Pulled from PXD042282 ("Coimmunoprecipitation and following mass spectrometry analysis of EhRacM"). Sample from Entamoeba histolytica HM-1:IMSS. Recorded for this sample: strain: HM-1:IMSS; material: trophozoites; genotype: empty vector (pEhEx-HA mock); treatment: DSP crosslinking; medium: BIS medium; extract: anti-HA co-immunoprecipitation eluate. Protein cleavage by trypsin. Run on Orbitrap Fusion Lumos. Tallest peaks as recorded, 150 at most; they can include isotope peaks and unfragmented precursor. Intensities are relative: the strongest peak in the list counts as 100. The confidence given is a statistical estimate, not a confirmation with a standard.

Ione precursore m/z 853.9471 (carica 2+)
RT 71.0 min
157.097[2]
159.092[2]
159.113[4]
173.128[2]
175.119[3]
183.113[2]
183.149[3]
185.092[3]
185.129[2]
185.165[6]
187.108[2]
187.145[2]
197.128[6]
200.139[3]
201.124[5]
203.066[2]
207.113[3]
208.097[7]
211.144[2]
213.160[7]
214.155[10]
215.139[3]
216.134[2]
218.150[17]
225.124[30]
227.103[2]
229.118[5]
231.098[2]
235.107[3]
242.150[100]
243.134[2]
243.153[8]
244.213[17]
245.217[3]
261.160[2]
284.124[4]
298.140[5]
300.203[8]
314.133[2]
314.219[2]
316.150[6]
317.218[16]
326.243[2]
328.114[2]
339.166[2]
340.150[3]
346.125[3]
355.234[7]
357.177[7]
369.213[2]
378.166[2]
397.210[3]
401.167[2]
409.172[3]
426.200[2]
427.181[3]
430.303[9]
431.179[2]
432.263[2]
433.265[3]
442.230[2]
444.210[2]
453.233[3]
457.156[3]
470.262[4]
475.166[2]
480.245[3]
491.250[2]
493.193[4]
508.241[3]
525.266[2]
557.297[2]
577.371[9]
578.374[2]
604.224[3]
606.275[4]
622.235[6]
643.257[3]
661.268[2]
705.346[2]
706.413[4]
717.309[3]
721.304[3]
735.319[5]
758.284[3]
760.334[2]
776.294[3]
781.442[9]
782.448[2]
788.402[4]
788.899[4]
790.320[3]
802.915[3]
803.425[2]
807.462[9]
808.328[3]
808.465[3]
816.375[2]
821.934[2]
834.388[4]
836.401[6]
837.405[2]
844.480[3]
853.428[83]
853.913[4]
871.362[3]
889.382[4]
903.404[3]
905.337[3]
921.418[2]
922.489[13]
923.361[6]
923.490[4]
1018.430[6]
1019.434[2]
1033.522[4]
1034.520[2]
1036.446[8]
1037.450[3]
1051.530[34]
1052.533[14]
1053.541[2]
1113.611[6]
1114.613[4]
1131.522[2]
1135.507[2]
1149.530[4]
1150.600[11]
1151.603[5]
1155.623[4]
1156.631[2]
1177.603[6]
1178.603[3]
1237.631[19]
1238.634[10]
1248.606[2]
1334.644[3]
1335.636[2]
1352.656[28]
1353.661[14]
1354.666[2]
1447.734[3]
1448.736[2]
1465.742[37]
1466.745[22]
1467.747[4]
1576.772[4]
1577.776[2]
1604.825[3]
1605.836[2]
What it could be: {"LQLDSVEDTEFIVAK": "high, 99%"}
Modified residues: none | Elemental formula: C76H123N17O27 | Calculated mass: 1705.8774 Da | Precursor mass error: +1.3 ppm | Share of listed intensity explained: 60% | Protein match: Proteasome regulatory subunit, putative (EHI_179970, C4M648) | Taxon: Entamoeba histolytica
Identified fragments:
218.150,y2
317.218,y3
430.303,y4
577.371,y5
706.413,y6
807.462,y7
922.489,y8
1051.530,y9
1150.600,y10
1237.631,y11
1352.656,y12
1465.742,y13
242.150,b2
355.234,b3
470.262,b4
557.297,b5
200.139,y2-H2O
201.124,y2-NH3
1033.522,y9-H2O
1334.644,y12-H2O
1447.734,y13-H2O
1576.772,y14-NH3
788.402,y14-H2O++
225.124,b2-NH3
453.233,b4-NH3
214.155,a2
159.113,int SV-CO
185.165,int IV-CO
187.108,int SV
203.066,int DS
213.160,int IV
229.118,int LD
231.098,int TE
261.160,int FI
298.140,int LDS-H2O
316.150,int LDS
328.114,int EDT-H2O
346.125,int EDT
357.177,int QLD
378.166,int TEF
431.179,int DSVE
444.210,int QLDS
475.166,int EDTE
491.250,int TEFI
493.193,int DTEF
243.153,b2 isotope
578.374,y5 isotope
788.899,y14-H2O++ isotope
808.465,y7 isotope
923.490,y8 isotope
1034.520,y9-H2O isotope
1052.533,y9 isotope
1053.541,y9 2nd isotope
1151.603,y10 isotope
1238.634,y11 isotope
1335.636,y12-H2O isotope
1353.661,y12 isotope
1354.666,y12 2nd isotope
1448.736,y13-H2O isotope
1466.745,y13 isotope
1467.747,y13 2nd isotope
1577.776,y14-NH3 isotope